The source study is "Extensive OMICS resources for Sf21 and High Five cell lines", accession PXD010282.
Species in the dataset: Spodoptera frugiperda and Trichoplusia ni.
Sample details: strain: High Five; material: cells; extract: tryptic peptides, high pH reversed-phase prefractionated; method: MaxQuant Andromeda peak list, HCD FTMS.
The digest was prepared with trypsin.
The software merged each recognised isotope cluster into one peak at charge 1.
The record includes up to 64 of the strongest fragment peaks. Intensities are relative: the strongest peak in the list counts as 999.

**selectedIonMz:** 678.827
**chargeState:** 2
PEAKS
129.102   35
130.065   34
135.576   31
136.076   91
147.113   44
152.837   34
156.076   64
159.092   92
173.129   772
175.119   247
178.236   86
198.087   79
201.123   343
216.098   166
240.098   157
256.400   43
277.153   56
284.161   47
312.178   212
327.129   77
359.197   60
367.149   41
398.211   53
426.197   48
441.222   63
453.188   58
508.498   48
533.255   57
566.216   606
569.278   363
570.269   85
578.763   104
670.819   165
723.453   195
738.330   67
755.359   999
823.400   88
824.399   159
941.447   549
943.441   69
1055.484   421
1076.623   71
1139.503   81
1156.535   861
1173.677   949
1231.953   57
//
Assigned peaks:
y5	755.359
y8	1156.535
a2	173.129
y6	941.447
y7	1055.484
y4	569.278
b2	201.123
y1	175.119
y2	312.178
int TN	216.098
y8++	578.763
Imm-W	159.092
y8-NH3	1139.503
int TN-H2O	198.087
y5-NH3	738.330
y3	441.222
b3-H2O	284.161
Peptide call: SITNWWQEHR, probability 0.99
Theoretical neutral mass: 1355.6371 Da
Intensity explained: 61%
Precursor neutral mass: 1355.639 Da
Cleavage: one end was not made by the enzyme